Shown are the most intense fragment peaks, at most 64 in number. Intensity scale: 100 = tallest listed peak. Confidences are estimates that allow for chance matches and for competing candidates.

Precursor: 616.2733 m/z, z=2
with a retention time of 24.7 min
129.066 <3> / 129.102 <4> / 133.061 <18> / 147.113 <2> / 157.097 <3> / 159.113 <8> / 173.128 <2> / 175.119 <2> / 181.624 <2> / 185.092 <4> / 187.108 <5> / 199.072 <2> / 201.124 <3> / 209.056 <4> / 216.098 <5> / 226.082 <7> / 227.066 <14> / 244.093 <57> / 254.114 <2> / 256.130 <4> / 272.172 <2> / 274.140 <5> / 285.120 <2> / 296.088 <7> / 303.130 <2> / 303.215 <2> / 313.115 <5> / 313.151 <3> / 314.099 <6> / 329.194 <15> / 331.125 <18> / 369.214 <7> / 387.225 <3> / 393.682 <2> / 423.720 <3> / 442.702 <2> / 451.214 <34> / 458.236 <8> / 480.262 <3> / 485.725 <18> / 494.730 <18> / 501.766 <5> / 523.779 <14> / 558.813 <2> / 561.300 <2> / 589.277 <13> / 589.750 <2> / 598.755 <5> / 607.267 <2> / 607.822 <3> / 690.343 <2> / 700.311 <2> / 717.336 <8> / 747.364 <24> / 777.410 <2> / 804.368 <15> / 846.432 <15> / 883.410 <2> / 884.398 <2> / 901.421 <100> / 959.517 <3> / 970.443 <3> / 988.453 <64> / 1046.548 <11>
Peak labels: 175.119 -> y1 | 272.172 -> y2 | 329.194 -> y3 | 458.236 -> y4 | 589.277 -> y5 | 717.336 -> y6 | 804.368 -> y7 | 901.421 -> y8 | 451.214 -> y8++ | 988.453 -> y9 | 494.730 -> y9++ | 244.093 -> b2 | 331.125 -> b3 | 700.311 -> y6-NH3 | 393.682 -> y7-H2O++ | 883.410 -> y8-H2O | 884.398 -> y8-NH3 | 442.702 -> y8-NH3++ | 970.443 -> y9-H2O | 485.725 -> y9-H2O++ | 226.082 -> b2-H2O | 227.066 -> b2-NH3 | 313.115 -> b3-H2O | 314.099 -> b3-NH3 | 216.098 -> a2 | 303.130 -> a3 | 607.267 -> p-H2O++ | 157.097 -> internal SP-CO | 185.092 -> internal SP | 313.151 -> internal QSP
First choice: DQSPSQMEGPR
Confidence: 99%
Modifications: none
Calculated monoisotopic mass: 1230.5299 Da
Observed mass: 1230.532 Da
Stretches of unproven order: D1-Q2
Probable second peptide in the scan: SVSLVGEEERK, charge 2, m/z 616.83; its peaks: 147.113 -> y1 | 187.108 -> b2 | 274.140 -> b3 | 303.215 -> y2 | 387.225 -> b4 | 561.300 -> y4 | 690.343 -> y5 | 747.364 -> y6 | 846.432 -> y7 | 959.517 -> y8 | 1046.548 -> y9

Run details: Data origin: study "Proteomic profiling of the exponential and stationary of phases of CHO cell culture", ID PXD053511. The sample is from Cricetulus griseus. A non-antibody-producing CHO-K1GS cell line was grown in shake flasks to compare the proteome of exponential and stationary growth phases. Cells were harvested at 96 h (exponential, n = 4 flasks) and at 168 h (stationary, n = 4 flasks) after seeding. Experimental condition: strain: CHO-K1GS (non-antibody producing); material: cell pellet; medium: CD FortiCHO with 4 mM L-glutamine; treatment: cycloheximide before harvest; dose: 100 µg/ml for 5 min; time: 96 h (exponential phase). Enzymatic digestion was performed using trypsin. The instrument was Orbitrap Eclipse, and the fragmentation method was HCD.